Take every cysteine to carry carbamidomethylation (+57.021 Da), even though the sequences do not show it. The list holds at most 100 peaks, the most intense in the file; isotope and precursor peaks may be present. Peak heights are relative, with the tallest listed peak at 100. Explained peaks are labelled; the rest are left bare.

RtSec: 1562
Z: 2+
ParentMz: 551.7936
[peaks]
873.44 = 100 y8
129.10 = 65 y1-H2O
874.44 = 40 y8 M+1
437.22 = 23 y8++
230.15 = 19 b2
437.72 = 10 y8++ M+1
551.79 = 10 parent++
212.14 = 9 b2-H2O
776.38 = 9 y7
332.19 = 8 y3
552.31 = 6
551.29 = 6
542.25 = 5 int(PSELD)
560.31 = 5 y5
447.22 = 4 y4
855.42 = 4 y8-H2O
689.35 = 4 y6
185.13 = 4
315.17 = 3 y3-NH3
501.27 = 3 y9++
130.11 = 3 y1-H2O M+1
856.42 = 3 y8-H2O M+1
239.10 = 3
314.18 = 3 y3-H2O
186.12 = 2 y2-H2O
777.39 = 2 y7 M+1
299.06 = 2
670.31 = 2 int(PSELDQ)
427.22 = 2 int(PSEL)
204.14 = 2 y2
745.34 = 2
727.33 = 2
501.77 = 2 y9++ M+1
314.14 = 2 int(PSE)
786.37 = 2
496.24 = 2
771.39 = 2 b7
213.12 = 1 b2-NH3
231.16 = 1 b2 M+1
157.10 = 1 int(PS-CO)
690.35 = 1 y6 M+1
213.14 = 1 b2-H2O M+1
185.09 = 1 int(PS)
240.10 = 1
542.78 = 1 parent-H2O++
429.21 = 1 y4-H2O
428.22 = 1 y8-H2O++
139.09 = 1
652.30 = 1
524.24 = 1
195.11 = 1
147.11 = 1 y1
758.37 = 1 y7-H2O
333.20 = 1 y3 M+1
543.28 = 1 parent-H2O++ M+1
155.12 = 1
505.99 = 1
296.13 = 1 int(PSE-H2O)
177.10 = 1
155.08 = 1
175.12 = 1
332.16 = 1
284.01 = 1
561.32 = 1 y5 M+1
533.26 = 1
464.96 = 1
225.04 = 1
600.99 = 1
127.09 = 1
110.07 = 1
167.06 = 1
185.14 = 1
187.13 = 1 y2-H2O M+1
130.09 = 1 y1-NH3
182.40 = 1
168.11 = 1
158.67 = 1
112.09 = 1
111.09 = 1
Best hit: TKPSELDQGK [99%]
Modifications: none
Chemical formula: C46H79N13O18
Monoisotopic mass: 1101.5666 Da
Error: +5.5 ppm
Intensity explained: 90%
Bonds covered: 9 of 9
Stretches of unproven order: none

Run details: Sample source (organism): Homo sapiens. The peptides result from digestion with trypsin. Precursors were fragmented using HCD.